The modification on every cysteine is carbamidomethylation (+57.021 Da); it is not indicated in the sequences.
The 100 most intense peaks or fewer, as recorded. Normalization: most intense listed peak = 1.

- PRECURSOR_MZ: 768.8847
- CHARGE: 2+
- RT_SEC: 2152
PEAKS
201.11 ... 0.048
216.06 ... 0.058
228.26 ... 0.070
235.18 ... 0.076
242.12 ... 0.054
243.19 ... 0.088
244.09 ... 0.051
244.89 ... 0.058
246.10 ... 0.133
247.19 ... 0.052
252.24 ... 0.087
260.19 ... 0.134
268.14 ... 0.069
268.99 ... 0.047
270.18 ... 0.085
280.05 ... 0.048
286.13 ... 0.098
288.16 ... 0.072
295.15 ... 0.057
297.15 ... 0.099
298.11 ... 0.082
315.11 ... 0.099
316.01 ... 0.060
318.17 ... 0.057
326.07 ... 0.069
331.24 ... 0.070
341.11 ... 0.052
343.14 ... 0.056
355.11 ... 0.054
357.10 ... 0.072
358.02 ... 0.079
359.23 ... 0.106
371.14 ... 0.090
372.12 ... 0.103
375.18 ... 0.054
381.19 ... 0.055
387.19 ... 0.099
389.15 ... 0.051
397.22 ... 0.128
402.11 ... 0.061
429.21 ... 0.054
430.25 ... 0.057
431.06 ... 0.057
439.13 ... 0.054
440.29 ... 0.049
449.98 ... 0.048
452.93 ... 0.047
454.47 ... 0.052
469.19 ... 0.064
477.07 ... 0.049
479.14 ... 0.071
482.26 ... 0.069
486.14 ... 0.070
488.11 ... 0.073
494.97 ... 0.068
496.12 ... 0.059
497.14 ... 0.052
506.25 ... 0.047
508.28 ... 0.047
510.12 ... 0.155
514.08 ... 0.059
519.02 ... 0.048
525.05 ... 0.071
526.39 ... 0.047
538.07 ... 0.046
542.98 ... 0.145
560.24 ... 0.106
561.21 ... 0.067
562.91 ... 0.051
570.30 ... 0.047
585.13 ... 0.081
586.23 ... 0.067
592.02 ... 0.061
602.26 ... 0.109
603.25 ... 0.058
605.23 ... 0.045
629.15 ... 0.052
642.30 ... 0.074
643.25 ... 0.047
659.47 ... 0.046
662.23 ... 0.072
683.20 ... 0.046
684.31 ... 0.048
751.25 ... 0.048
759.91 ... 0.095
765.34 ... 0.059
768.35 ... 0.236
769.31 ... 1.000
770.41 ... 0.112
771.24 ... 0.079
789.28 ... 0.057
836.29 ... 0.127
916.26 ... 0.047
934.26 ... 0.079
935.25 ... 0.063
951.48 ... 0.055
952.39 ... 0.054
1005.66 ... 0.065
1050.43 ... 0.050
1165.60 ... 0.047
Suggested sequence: QSVGDDVAYNVELK
Chance of being right: 0.99
Lower-ranked matches: -
Precursor mass error: +5.3 ppm; Cleavages seen: 9 of 13; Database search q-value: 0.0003; Protein: DNA ligase (ligA, O31498)
Fragment ions: 260.19 y2, 836.29 y7, 602.26 y5, 372.12 b4, 315.11 b3, 297.15 b3-18, 759.91 parent-18^2, 469.19 b5-18, 765.34 y6, 216.06 b2, 603.25 y5 M+1, 242.12 y2-18, 355.11 b4-17, 389.15 y3, 1050.43 y9, 1165.60 y10, 683.20 b7-18

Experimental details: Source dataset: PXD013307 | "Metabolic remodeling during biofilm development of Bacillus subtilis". Sample species: Bacillus subtilis subsp. subtilis NCIB 3610 = ATCC 6051 = DSM 10. Sample conditions: strain: NCIB 3610; material: pellicle biofilm cells; time: 28 h. Digestion enzyme: trypsin. Fragmentation was carried out by HCD. Fragment masses are of low resolution, good to about 0.5 m/z.